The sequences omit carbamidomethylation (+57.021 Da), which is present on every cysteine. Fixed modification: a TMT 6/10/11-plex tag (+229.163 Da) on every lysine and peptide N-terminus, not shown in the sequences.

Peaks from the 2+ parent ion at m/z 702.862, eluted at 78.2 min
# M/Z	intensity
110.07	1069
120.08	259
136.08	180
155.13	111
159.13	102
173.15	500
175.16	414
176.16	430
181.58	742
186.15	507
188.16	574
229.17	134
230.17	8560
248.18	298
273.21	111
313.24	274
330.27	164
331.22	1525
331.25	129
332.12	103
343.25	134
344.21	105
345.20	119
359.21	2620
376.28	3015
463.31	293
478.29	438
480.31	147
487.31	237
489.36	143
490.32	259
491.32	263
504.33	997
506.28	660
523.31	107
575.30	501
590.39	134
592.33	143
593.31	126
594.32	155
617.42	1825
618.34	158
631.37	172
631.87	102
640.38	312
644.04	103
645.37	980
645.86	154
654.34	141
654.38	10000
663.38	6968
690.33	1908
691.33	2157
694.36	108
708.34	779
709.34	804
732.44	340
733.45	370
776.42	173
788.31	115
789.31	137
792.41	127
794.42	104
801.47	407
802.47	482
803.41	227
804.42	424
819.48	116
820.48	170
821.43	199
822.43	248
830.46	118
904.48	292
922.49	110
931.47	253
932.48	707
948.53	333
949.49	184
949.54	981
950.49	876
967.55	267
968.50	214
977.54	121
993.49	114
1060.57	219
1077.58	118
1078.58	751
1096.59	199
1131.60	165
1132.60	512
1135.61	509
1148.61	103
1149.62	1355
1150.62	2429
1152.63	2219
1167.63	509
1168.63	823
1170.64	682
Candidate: EFS[+79.9663]DLQK (confidence 99%)
Mods: phosphorylation on S3 | Formula: C54[13C]8H100N11[15N]2O21P | Intensity explained: 34% | Bonds covered: 6 of 6 | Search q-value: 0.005 | Precursor neutral mass: 1403.709 Da | Stretches of unproven order: none
Peak annotations:
* 376.28 = y1
* 504.33 = y2
* 617.42 = y3
* 732.44 = y4
* 359.21 = b1
* 506.28 = b2
* 788.31 = b4
* 487.31 = y2-NH3
* 801.47 = y5-H3PO4
* 948.53 = y6-H3PO4
* 575.30 = b3-H3PO4
* 690.33 = b4-H3PO4
* 803.41 = b5-H3PO4
* 931.47 = b6-H3PO4
* 331.22 = a1
* 478.29 = a2
* 120.08 = imm F
* 230.17 = whole tag

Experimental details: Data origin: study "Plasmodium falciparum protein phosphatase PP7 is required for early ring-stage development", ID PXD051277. Origin (species): Plasmodium falciparum 3D7. Sample details: strain: 3D7 DiCre PP7-HA:loxP; material: schizonts (saponin-lysed parasite pellet); medium: RPMI 1640 with Albumax II in human erythrocytes; extract: SMOAC phosphopeptide enrichment, basic reversed-phase fractionation; tmt channels: vehicle (DMSO) vs rapamycin-induced PP7 disruption, 5 each; fraction: fraction 4. Proteins were cut into peptides with trypsin. Fragmentation was carried out by HCD, with Orbitrap Eclipse as the instrument.